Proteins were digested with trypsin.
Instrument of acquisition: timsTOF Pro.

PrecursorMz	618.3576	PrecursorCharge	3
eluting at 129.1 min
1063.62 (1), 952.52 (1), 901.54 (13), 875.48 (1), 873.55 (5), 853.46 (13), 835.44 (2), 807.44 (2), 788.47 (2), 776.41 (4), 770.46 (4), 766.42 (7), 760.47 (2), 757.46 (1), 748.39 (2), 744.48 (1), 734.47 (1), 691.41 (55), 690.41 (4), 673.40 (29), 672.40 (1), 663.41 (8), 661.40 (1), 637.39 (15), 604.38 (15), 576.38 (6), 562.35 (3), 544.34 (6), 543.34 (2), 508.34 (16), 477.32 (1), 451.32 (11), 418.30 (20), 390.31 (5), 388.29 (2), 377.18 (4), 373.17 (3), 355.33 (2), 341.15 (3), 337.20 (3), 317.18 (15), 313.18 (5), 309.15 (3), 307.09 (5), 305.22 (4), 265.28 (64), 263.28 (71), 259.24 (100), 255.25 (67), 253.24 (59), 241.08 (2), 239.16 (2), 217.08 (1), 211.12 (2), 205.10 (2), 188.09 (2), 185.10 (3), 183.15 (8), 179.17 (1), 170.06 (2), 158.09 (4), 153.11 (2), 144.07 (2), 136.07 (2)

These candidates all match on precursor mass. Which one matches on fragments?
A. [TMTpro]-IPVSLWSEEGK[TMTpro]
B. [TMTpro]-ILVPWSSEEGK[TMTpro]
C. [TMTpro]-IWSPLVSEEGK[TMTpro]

Answer C: [TMTpro]-IWSPLVSEEGK[TMTpro]. Matched b and y ion counts: 6 for A, 6 for B and 11 for C.

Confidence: 0.99
Peak identities: b3 at 691.41; b3-H2O at 673.40; b1 at 418.30; y2 at 508.34; y3 at 637.39; b2 at 604.38; y5 at 853.46; b5 at 901.54; y1 at 451.32; a3 at 663.41; y4 at 766.42; a2 at 576.38; a1 at 390.31; a5 at 873.55; b4-H2O at 770.46; a4 at 760.47; y5-H2O at 835.44; b4 at 788.47; y6 at 952.52